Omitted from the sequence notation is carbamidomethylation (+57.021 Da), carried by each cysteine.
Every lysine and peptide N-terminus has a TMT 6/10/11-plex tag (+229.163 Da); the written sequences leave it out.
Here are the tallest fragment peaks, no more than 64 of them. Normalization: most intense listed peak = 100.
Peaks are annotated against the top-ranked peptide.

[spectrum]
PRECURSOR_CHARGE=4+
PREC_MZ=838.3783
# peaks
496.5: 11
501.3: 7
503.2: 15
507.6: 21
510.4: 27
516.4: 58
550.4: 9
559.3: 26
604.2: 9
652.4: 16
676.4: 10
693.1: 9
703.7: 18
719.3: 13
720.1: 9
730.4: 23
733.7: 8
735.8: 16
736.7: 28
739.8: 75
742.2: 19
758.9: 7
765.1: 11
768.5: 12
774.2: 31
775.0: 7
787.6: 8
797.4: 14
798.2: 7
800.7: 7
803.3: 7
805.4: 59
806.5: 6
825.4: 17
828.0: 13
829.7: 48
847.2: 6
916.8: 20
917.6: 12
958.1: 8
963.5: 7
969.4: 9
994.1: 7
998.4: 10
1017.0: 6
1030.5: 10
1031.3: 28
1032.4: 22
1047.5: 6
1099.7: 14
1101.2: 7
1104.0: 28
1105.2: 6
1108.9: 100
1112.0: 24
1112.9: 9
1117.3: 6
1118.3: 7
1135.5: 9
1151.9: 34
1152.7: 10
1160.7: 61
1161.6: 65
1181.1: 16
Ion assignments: y5 at 503.2, y6 +T at 604.2, y7 +D at 719.3, y8 +Q at 847.2, y10 +PS at 1031.3, y10²⁺ at 516.4, y20²⁺ at 1108.9, y20³⁺ at 739.8, y21²⁺ +S at 1151.9, b6²⁺ at 496.5, b8 +GS at 1135.5, b17²⁺ at 1104.0, b18²⁺ +L at 1160.7, b18³⁺ at 774.2, b24³⁺ at 969.4, b8-H2O at 1117.3, y22³⁺ or y14²⁺ at 787.6, b7-H2O or b26³⁺ at 1030.5, y10 M+1 at 1032.4
What it could be:
- HLS(ph)QDTGSPSGM(ox)RPWEDLPSQDTGSPSR	45%
- HLSQDTGS(ph)PSGM(ox)RPWEDLPSQDTGSPSR	35%
- HLSQDT(ph)GSPSGM(ox)RPWEDLPSQDTGSPSR	15%
Neutral mass: 3349.484 Da

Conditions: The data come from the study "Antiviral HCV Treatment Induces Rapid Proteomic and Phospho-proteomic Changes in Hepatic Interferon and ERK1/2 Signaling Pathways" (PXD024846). Source organism: Homo sapiens. Conditions of this sample: material: liver biopsy; clinical group: chronic hepatitis C virus infection; treatment: before and after direct-acting antiviral therapy mixed in TMT plex. These spectra were measured on Orbitrap Fusion. MS2 resolution: low (0.5 m/z tolerance).